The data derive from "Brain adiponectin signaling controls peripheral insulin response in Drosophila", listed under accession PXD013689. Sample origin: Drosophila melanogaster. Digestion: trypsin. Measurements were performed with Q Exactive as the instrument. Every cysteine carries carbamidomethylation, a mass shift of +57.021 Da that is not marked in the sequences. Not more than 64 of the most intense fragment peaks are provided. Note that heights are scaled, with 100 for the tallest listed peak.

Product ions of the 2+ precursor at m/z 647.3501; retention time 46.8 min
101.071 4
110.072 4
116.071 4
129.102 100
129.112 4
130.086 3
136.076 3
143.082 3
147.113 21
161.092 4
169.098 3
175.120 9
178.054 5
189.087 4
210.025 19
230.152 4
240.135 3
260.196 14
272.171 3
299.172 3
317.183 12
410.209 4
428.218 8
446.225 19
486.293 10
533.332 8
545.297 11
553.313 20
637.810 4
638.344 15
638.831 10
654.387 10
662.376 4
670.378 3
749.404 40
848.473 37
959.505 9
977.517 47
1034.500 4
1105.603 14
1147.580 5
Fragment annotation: 147.11 y1 +K, 260.20 y2 +L, 533.33 y5 +SSV, 662.38 y6 +E, 749.40 y7 +S, 848.47 y8 +V, 977.52 y9 +E, 1105.60 y10 +K, 553.31 y10^2, 189.09 b2 +ST, 317.18 b3 +K, 446.23 b4 +E, 545.30 b5 +V, 1034.50 b10, 1147.58 b11 +L, 129.10 y1-18, 130.09 y1-17, 959.51 y9-18, 299.17 b3-18, 428.22 b4-18, 161.09 a2, 638.34 precursor-18^2, 638.83 precursor-17^2, 230.15 TK internal
Candidate: STKEVSESSVLK
Certainty: high, 99%
Modifications: none | Monoisotopic mass: 1292.6824 Da | Mass error: +2.5 ppm | Matched intensity: 82% | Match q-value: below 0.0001 | Protein match: SAXO downstream of blistered (Sdb, A1Z9M5) | Protein's organism: Drosophila melanogaster | Precursor neutral mass: 1292.686 Da